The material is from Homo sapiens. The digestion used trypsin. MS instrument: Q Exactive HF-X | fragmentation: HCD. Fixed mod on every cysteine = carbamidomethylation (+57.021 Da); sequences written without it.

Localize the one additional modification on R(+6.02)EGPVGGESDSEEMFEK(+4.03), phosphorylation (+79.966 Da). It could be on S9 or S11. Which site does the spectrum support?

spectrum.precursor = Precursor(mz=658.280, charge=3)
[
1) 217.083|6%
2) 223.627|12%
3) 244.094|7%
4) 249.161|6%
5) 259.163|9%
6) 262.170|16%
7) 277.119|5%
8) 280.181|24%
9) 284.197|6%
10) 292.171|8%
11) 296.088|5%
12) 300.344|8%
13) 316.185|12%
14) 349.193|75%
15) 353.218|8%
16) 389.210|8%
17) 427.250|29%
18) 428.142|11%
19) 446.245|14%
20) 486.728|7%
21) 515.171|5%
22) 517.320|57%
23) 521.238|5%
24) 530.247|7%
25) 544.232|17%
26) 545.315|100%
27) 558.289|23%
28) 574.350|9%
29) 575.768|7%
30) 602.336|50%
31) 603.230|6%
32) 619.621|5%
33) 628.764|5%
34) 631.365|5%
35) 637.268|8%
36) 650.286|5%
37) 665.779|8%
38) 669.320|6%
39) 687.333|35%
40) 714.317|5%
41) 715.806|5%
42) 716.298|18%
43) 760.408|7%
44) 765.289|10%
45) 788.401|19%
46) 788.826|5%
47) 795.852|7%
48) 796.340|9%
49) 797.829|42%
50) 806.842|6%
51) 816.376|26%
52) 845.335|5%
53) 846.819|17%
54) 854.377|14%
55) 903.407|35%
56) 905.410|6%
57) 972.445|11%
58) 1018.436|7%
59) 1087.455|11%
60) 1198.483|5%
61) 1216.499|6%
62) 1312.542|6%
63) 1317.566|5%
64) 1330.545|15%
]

On the basis of y7 at 903.407 and y8 at 1018.436, the site that fits is S9, not S11. Site: S9. Peptide: R(+6.02)EGPVGGES(+79.97)DSEEMFEK(+4.03).

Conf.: 99%
Labelled peaks: 545.315 is b5; 349.193 is b3; 517.320 is a5; 602.336 is b6; 903.407 is y7; 687.333 is y5; 427.250 is y3; 816.376 is y6; 280.181 is y2; 558.289 is y4; 788.401 is b8; 544.232 is y9-98^2; 262.170 is y2-18; 1330.545 is y12-98; 446.245 is b4; 223.627 is b4^2; 1087.455 is y9-98; 972.445 is b10-98; 765.289 is b14-17^2; 292.171 is b2; 665.779 is y12-98^2; 637.268 is y11-98^2; 1018.436 is y8; 760.408 is a8; 486.728 is b10-98^2; 244.094 is internal GGE; 530.247 is b11-98^2; 669.320 is y5-18; 217.083 is internal SE; 1216.499 is y10-98; 1317.566 is b13-98; 277.119 is internal FE